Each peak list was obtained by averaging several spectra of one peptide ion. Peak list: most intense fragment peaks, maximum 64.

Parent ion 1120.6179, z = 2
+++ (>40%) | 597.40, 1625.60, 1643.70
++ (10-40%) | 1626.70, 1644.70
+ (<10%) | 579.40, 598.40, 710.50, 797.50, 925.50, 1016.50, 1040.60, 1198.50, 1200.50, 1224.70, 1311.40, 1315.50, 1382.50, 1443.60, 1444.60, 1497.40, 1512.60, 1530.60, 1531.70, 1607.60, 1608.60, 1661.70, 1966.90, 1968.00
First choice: TVQGYLIQILADQSLPPEVR (probable)
PTMs: none; Chemical formula: C101H166N26O31; Theoretical neutral mass: 2239.2212 Da; Share of listed intensity explained: 92%
Assignments: 579.40 -> y5-H2O, 597.40 -> y5, 598.40 -> y5 iso1, 710.50 -> y6, 797.50 -> y7, 925.50 -> y8, 1016.50 -> b9, 1040.60 -> y9, 1200.50 -> b11, 1315.50 -> b12, 1443.60 -> b13, 1444.60 -> b13 iso1, 1512.60 -> b14-H2O, 1530.60 -> b14, 1531.70 -> b14 iso1, 1625.60 -> b15-H2O, 1643.70 -> b15, 1644.70 -> b15 iso1, 1966.90 -> b18, 1968.00 -> b18 iso1

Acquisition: Source organism: Gallus gallus. The experiment used CID for fragmentation. Fragment tolerance: 0.5 m/z.